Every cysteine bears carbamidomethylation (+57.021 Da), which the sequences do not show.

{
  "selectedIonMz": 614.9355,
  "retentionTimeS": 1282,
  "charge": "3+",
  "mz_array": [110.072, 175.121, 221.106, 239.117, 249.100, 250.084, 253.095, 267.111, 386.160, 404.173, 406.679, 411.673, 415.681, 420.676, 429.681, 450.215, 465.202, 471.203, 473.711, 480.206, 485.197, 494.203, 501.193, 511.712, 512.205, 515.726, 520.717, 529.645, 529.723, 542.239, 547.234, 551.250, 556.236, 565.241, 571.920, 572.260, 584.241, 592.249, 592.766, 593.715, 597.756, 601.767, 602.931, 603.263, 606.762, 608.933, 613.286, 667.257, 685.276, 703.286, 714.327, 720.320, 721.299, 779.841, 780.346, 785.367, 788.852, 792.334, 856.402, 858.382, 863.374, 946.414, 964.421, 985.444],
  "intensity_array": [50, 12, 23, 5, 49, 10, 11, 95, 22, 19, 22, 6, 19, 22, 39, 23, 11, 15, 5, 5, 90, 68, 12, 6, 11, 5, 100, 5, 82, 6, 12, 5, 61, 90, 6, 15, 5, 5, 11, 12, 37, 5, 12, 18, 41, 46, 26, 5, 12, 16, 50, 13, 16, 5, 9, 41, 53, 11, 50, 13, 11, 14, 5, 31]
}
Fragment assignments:
- y1 +R, 175.121
- y4 +GSM, 450.215
- y5 +Y, 613.286
- y6 +T, 714.327
- y7 +A, 785.367
- y8 +A, 856.402
- y9 +E, 985.444
- y13^2, 720.320
- y14^2 +H, 788.852
- y15^3 +H, 571.920
- b2 +Q[+0.9840]H, 267.111
- b3 +H, 404.173
- b6 +DTT, 721.299
- b7^2 +H, 429.681
- b8^2 +E, 494.203
- b9^2 +A, 529.723
- b10^2 +A, 565.241
- y14-18^2, 779.841
- y14-17^2, 780.346
- b2-18, 249.100
- b2-17, 250.084
- b3-18, 386.160
- b4-18, 501.193
- b6-18, 703.286
- b7-18^2, 420.676
- b8-18^2, 485.197
- b9-18^2, 520.717
- b10-18^2, 556.236
- b11-18^2, 606.762
- a2, 239.117
- precursor-18^3, 608.933
- internal-HD, 253.095
- H immonium, 110.072
Likeliest peptide: Q[+0.9840]HHDTTHEAATYGSMR
Est. probability: 0.99
Chemical formula: C75H111N25O28S; Neutral mass: 1841.785 Da

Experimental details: Sample: Homo sapiens. Ion dissociation was performed by HCD.